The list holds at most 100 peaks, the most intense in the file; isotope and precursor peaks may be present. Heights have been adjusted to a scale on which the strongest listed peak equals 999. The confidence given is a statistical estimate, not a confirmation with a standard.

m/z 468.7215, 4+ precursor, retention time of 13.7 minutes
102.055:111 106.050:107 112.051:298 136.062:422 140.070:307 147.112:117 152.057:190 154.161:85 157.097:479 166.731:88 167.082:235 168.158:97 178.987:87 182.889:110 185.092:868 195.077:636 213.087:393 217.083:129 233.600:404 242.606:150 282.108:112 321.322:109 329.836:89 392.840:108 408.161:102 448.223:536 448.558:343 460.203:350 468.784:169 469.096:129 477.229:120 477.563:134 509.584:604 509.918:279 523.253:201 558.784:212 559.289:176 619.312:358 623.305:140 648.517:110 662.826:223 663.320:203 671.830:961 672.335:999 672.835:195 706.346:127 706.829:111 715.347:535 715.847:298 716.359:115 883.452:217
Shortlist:
* ETDPSPEERDKKPQES - 90%
Mods: none
Chemical formula: C76H122N22O33
Mass error: +1.3 ppm
Matched intensity: 52%
Cleavages seen: 7 of 15
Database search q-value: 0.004
Protein's organism: Homo sapiens
Assigned peaks: a1 at 102.055, y1 at 106.050, b2-H2O at 213.087, y2-H2O at 217.083, y11^3 at 448.223, y11^3 13C at 448.558, y4 at 460.203, y12^3 at 477.229, y12^3 13C at 477.563, y13^3 at 509.584, y13^3 13C at 509.918, y9^2 at 558.784, y9^2 13C at 559.289, y10^2 at 623.305, y11-H2O^2 at 662.826, y11^2 at 671.830, y11^2 13C at 672.335, y11^2 13C2 at 672.835, y12-H2O^2 at 706.346, b12^2 at 706.829, y12^2 at 715.347, y12^2 13C at 715.847

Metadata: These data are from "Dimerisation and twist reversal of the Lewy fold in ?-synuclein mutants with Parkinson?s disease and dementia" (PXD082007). The material is from Homo sapiens. Sample details: material: brain; extract: sarkosyl-insoluble fraction; method: label-free LC-MS/MS, Q Exactive Plus. Proteolytic enzyme: trypsin. The technique used to fragment the peptides was HCD.